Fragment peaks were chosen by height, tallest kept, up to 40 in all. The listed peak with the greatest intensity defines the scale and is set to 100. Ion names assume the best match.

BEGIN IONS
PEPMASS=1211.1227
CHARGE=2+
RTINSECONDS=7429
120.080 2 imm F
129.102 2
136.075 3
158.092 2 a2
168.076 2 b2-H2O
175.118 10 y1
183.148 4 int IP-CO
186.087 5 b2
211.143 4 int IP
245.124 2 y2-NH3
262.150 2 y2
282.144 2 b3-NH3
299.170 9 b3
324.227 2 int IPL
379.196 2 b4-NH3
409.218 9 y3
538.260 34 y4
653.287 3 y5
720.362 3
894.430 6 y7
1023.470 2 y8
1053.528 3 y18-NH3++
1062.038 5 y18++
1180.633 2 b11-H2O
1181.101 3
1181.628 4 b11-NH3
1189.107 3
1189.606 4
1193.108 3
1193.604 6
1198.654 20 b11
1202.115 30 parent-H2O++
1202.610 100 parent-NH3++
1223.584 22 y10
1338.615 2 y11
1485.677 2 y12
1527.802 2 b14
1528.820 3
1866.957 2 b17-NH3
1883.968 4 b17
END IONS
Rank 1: QGIPLITGRFDSLEQLDEFSR 0.99
Mods: none | Chemical formula: C107H169N29O35 | Calculated monoisotopic mass: 2420.2336 Da | Precursor error: -1.1 ppm | Intensity explained: 91% | Backbone bonds with an ion: 12 of 20

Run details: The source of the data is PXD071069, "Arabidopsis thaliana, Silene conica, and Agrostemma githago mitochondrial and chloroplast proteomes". The sample: organism: Arabidopsis thaliana; strain: Col-0; material: purified chloroplasts from rosette leaves; time: about 9 weeks after sowing; medium: potting mix, short day (10 h light); extract: PreOmics iST lysis, S-trap tryptic digest. The protein sample was treated with trypsin for digestion. Fragmentation was carried out by HCD, with Q Exactive HF as the instrument.